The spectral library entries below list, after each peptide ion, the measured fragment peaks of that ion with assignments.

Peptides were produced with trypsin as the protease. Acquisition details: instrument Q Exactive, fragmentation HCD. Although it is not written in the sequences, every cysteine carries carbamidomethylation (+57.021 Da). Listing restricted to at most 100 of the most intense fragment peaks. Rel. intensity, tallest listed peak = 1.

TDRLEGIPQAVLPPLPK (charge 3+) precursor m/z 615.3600
101.071 ... 0.049 = imm(Q)
101.107 ... 0.028 = imm(K)
102.055 ... 0.035 = imm(E)
110.072 ... 0.369
115.087 ... 0.073
116.070 ... 0.023
120.081 ... 0.227
129.103 ... 0.217 = y1-H2O
130.087 ... 0.087 = y1-NH3
136.076 ... 0.116
143.117 ... 0.033
147.113 ... 0.239 = y1
159.091 ... 0.022
171.113 ... 0.040
175.118 ... 0.029
178.629 ... 0.021
198.124 ... 0.044
199.106 ... 0.021
199.179 ... 0.023
200.137 ... 0.034
201.122 ... 0.029
209.127 ... 0.031
214.622 ... 0.070
221.127 ... 0.026
226.117 ... 0.144
226.153 ... 0.156 = y2-H2O
244.166 ... 1.000 = y2
244.192 ... 0.027
253.091 ... 0.033
270.144 ... 0.021
279.144 ... 0.049
285.132 ... 0.027
297.156 ... 0.069 = int PQA
301.490 ... 0.025
308.198 ... 0.056 = int LPP
379.209 ... 0.030
396.221 ... 0.026
416.154 ... 0.025
417.176 ... 0.027
441.728 ... 0.024
450.731 ... 0.098
454.300 ... 0.022 = y4
486.249 ... 0.084
487.195 ... 0.105
521.813 ... 0.034 = y10-NH3++
530.333 ... 0.076 = y10++
536.768 ... 0.024
541.286 ... 0.043 = b10++
542.260 ... 0.030
550.772 ... 0.264
551.350 ... 0.272 = y5
559.284 ... 0.078
593.287 ... 0.025
600.805 ... 0.096
601.298 ... 0.028
602.219 ... 0.052
609.302 ... 0.022
623.977 ... 0.166
627.374 ... 0.029
657.344 ... 0.138
657.836 ... 0.033
663.657 ... 0.034
664.442 ... 0.070 = y6
665.433 ... 0.031
671.343 ... 0.268
672.332 ... 0.101 = b6
672.993 ... 0.041
696.002 ... 0.052
696.347 ... 0.050
702.011 ... 0.089
713.876 ... 0.035
727.885 ... 0.161
728.672 ... 0.038
730.353 ... 0.038
734.350 ... 0.182
740.352 ... 0.552
747.266 ... 0.024
757.423 ... 0.170 = a7
763.508 ... 0.070 = y7
765.286 ... 0.105
785.416 ... 0.352 = b7
795.408 ... 0.023
797.476 ... 0.028
809.419 ... 0.092
817.927 ... 0.049
834.544 ... 0.097 = y8
845.374 ... 0.031
858.401 ... 0.031
860.346 ... 0.026
866.930 ... 0.778
878.369 ... 0.068
883.412 ... 0.024
926.460 ... 0.045
935.462 ... 0.107
962.580 ... 0.024
991.437 ... 0.027
1008.444 ... 0.072
1009.430 ... 0.028
1081.551 ... 0.034
1121.505 ... 0.023
Probability: 99%

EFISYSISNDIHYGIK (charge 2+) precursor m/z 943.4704
101.071 ... 0.057
110.072 ... 0.036 = imm(H)
120.082 ... 0.140 = imm(F)
129.103 ... 0.137 = y1-H2O
130.087 ... 0.113 = y1-NH3
136.076 ... 0.265 = imm(Y)
147.113 ... 0.249 = y1
159.092 ... 0.039
169.133 ... 0.037
173.129 ... 0.057 = int IS-CO
175.120 ... 0.060
183.150 ... 0.053
201.123 ... 0.160 = int IS
211.144 ... 0.113
223.109 ... 0.066 = int SY-CO
231.113 ... 0.145
248.161 ... 0.059
249.124 ... 0.601 = a2
249.157 ... 0.044
251.102 ... 0.050 = int SY
259.108 ... 0.198 = b2-H2O
272.171 ... 0.130
277.119 ... 1.000 = b2
277.151 ... 0.038
301.503 ... 0.251
317.218 ... 0.172 = y3
320.126 ... 0.045 = int SYS-H2O
324.230 ... 0.047
338.134 ... 0.041 = int SYS
342.177 ... 0.118
362.135 ... 0.038
372.193 ... 0.151 = b3-H2O
390.205 ... 0.221 = b3
395.160 ... 0.056
408.192 ... 0.151
433.211 ... 0.047
441.215 ... 0.203
459.226 ... 0.318 = b4-H2O
477.234 ... 0.060 = b4
480.283 ... 0.255 = y4
496.313 ... 0.071
521.279 ... 0.061
567.262 ... 0.043
595.381 ... 0.136
617.344 ... 0.343 = y5
622.292 ... 0.043 = b5-H2O
623.826 ... 0.051 = y11++
705.861 ... 0.054
730.432 ... 0.228 = y6
732.444 ... 0.226
748.873 ... 0.070 = y13++
749.372 ... 0.120 = y13++ 13C
805.408 ... 0.111 = y14++
818.443 ... 0.121
819.442 ... 0.127
838.412 ... 0.043
845.448 ... 0.137 = y7
885.506 ... 0.043
894.502 ... 0.478
900.416 ... 0.041
903.501 ... 0.116
908.976 ... 0.039
911.962 ... 0.050
912.467 ... 0.197
925.441 ... 0.051
930.411 ... 0.092
934.472 ... 0.062 = parent-H2O++
959.504 ... 0.209 = y8
960.486 ... 0.060
970.552 ... 0.142
1017.470 ... 0.044
1025.522 ... 0.043
1029.490 ... 0.040 = y9-NH3
1046.526 ... 0.768 = y9
1054.525 ... 0.039
1055.538 ... 0.043
1056.546 ... 0.181
1100.522 ... 0.055
1101.557 ... 0.037
1149.562 ... 0.064
1153.539 ... 0.119
1154.535 ... 0.174
1159.610 ... 0.344 = y10
1160.631 ... 0.209
1161.596 ... 0.045
1189.629 ... 0.051
1193.614 ... 0.049
1246.645 ... 0.714 = y11
1291.608 ... 0.049
1350.636 ... 0.052
1406.657 ... 0.047 = b12
1409.710 ... 0.339 = y12
1411.684 ... 0.125
1432.748 ... 0.125
1478.751 ... 0.048
1496.745 ... 0.518 = y13
1498.713 ... 0.139
1609.795 ... 0.038
1610.818 ... 0.053
1820.394 ... 0.036
Probability: 99%